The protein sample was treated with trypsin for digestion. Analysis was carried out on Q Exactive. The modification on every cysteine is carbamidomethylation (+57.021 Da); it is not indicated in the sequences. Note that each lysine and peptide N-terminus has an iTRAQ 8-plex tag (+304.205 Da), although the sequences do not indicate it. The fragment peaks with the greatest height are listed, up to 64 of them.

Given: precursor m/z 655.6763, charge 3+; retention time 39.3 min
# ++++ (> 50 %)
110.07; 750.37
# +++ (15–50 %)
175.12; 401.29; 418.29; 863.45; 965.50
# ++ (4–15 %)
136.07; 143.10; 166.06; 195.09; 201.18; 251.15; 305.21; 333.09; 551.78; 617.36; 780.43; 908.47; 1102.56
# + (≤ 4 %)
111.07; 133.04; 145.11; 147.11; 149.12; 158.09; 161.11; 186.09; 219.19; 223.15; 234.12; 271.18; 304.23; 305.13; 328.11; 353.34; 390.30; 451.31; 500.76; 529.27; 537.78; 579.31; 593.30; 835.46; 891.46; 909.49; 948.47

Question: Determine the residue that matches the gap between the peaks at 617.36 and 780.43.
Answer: The gap is 163.07, which matches tyrosine (Y), residue mass 163.06.

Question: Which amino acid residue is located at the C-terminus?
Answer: Residue: arginine (R).

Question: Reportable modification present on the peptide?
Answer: The answer is no.

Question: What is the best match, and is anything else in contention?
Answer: ICGDIHGQYTDLLR [firm]

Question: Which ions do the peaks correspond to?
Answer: {"110.07": "immonium H", "750.37": "b4", "965.50": "y8", "401.29": "y3", "418.29": "b1", "175.12": "y1", "863.45": "b5", "551.78": "y9^2", "195.09": "internal HG", "780.43": "y6", "251.15": "internal IH", "908.47": "y7", "305.21": "intact tag", "1102.56": "y9", "136.07": "immonium Y", "617.36": "y5", "333.09": "internal CGD", "593.30": "b8^2", "390.30": "a1", "271.18": "y2-NH3", "223.15": "internal IH-CO", "133.04": "immonium C(cam)", "500.76": "b6^2", "948.47": "y8-NH3", "835.46": "a5", "891.46": "y7-NH3", "529.27": "b7^2", "158.09": "y1-NH3", "186.09": "internal GQ"}

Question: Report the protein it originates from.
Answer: Serine/threonine-protein phosphatase (ppp1c-beta, A0A6B9XWC4), residues 62 to 75.

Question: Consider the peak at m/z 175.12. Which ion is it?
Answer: For m/z 175.12, the assignment is y1: the last residue (R), charge 1+.

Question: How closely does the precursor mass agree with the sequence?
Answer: Compared with the calculated m/z (655.6770), the error amounts to -1.1 ppm.